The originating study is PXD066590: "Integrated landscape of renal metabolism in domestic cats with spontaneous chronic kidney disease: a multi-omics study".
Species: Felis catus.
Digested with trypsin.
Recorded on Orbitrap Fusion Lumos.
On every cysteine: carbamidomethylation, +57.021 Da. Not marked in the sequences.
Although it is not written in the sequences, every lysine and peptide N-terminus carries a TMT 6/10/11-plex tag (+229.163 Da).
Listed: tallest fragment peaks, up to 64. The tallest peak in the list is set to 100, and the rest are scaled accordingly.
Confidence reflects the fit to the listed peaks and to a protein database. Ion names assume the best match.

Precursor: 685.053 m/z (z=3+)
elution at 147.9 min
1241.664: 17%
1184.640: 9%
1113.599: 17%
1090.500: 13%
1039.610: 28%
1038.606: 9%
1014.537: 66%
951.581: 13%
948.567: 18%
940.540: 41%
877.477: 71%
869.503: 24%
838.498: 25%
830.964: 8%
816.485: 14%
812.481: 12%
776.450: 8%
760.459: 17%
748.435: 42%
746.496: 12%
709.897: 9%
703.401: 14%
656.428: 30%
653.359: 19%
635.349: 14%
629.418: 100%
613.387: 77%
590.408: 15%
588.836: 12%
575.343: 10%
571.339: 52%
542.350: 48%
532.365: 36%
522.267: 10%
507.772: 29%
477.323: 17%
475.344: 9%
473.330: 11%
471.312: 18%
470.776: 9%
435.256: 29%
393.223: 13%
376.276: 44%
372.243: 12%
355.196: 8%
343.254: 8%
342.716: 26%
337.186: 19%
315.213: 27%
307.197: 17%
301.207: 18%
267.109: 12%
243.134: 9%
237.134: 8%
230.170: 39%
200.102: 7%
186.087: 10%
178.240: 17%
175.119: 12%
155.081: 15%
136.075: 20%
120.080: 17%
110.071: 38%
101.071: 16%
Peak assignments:
- immonium Q, 101.071
- immonium H, 110.071
- immonium F, 120.080
- y1, 175.119
- internal QG, 186.087
- internal AQ, 200.102
- whole tag, 230.170
- internal VH, 237.134
- internal EL, 243.134
- internal HE, 267.109
- b1, 301.207
- b2, 372.243
- y3, 393.223
- b3, 471.312
- y8(2+), 507.772
- y4, 522.267
- b4, 542.350
- b11(2+), 588.836
- b5, 613.387
- y5, 635.349
- b12(2+), 653.359
- b13(2+), 709.897
- y6, 748.435
- b7, 812.481
- b15(2+), 830.964
- b8, 869.503
- y7, 877.477
- b9, 940.540
- y8, 1014.537
- b10, 1039.610
- y9, 1113.599
- y10, 1184.640
- y11, 1241.664
Top hit: AAVAAAQGAVHELLEFAR
Estimated probability: 99%
Formula: C89[13C]4H150N25[15N]O26
Calculated mass: 2052.1319 Da
Intensity explained: 54%
Species: Felis catus
Observed mass: 2052.137 Da